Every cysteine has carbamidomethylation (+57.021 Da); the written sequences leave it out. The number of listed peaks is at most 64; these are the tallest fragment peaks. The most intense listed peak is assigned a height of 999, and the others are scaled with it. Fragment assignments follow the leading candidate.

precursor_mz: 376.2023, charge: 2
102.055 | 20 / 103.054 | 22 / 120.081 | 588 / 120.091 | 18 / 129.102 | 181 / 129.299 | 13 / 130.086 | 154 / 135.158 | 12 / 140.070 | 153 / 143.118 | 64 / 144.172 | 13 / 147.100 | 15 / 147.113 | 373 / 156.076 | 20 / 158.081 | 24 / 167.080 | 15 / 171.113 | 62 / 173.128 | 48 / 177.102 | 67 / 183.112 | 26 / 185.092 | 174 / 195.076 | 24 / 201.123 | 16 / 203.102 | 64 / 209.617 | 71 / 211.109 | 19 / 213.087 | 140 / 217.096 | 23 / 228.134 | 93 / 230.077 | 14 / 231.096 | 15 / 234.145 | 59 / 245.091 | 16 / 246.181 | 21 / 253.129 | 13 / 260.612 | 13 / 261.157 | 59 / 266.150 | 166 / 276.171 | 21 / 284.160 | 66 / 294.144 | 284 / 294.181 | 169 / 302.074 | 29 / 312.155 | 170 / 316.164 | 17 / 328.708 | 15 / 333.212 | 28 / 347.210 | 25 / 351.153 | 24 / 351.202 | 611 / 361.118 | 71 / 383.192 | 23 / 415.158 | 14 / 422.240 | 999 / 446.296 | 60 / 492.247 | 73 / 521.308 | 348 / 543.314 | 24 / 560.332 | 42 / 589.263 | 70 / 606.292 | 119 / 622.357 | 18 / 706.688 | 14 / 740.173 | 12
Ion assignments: y1 +K 147.113 | y2 +F 294.181 | y3 +G 351.202 | y4 +A 422.240 | y5 +V 521.308 | y5^2 261.157 | y6 +T 622.357 | b2 +ET 231.096 | y1-18 129.102 | y1-17 130.086 | y2-18 276.171 | b2-18 213.087 | b3-18 312.155 | b4-18 383.192 | a1 102.055 | a2 203.102 | int(VA-28) 143.118 | int(VA) 171.113 | int(TV-28) 173.128 | int(TV-18) 183.112 | int(TV) 201.123 | int(VAG) 228.134 | imm. F 120.081
Interpretation: ETVAGFK, confident
Calculated monoisotopic mass: 750.3912 Da | Intensity explained: 68% | Backbone bonds with an ion: 6 of 6 | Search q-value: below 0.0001 | Taxon: Liquorilactobacillus hordei | Observed mass: 750.390 Da | Order not fixed by the main ion series: none

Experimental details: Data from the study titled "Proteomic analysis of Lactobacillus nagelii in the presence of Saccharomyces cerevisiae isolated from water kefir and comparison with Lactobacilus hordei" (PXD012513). Recorded for this sample: organism: Liquorilactobacillus hordei; strain: TMW 1.1822; material: whole culture cells; treatment: none (single culture); time: 10 hour; medium: water kefir medium. Proteolytic enzyme: trypsin. The peptide ions were fragmented by HCD; the mass spectrometer was Q Exactive HF.